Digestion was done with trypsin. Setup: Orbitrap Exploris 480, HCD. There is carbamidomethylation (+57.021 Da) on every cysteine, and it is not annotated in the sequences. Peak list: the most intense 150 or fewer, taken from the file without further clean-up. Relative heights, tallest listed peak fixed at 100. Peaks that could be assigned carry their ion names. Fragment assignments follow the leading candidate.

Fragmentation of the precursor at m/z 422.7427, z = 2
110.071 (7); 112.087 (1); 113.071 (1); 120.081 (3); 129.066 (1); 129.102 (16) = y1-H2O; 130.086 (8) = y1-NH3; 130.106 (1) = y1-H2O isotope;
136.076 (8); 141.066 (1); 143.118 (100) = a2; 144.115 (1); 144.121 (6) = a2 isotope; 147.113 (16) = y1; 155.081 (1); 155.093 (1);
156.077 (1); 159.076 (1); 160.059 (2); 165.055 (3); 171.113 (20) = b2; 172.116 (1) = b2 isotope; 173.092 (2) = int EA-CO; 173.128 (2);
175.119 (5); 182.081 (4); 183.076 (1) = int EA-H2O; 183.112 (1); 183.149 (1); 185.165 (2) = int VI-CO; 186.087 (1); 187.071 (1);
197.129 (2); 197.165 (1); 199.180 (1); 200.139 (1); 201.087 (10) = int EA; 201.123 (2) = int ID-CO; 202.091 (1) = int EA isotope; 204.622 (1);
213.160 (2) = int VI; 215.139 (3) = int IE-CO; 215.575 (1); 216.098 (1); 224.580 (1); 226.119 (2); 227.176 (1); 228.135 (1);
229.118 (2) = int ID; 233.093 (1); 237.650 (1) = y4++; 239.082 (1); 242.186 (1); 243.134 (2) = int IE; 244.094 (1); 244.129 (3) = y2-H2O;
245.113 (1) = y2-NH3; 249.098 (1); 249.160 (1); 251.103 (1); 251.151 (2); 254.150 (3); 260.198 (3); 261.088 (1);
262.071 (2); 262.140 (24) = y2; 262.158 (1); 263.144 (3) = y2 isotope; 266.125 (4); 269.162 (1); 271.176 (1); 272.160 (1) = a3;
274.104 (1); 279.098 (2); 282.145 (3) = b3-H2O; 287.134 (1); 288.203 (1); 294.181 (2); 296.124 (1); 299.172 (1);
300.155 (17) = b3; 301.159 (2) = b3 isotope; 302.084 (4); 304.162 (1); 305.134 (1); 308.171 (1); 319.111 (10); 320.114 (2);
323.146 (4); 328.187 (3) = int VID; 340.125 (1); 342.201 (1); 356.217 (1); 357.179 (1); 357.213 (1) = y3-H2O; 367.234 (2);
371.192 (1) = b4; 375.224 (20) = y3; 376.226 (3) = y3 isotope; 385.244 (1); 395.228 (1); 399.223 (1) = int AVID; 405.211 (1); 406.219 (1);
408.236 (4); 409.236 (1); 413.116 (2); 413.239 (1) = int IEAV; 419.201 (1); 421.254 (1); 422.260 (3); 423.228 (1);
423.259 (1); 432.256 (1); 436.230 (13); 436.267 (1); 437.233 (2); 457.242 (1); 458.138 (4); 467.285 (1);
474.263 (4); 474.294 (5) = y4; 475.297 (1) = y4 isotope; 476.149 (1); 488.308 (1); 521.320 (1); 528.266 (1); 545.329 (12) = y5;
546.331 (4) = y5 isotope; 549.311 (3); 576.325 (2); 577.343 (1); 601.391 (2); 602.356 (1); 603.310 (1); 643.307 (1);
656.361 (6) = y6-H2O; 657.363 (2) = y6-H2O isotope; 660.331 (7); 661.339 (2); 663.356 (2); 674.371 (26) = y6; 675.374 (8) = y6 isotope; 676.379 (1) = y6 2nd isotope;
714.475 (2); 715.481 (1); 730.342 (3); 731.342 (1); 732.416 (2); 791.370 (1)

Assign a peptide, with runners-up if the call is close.
GIEAVIDK (prob. 0.99)

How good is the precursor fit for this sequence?
The calculated m/z equals 422.7424; accordingly, the error equals +0.8 ppm.

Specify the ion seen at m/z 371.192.
Ion b4 is the peak at m/z 371.192: the first 4 residues (GIEA), charge 1+.

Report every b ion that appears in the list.
b2, b3 and b4.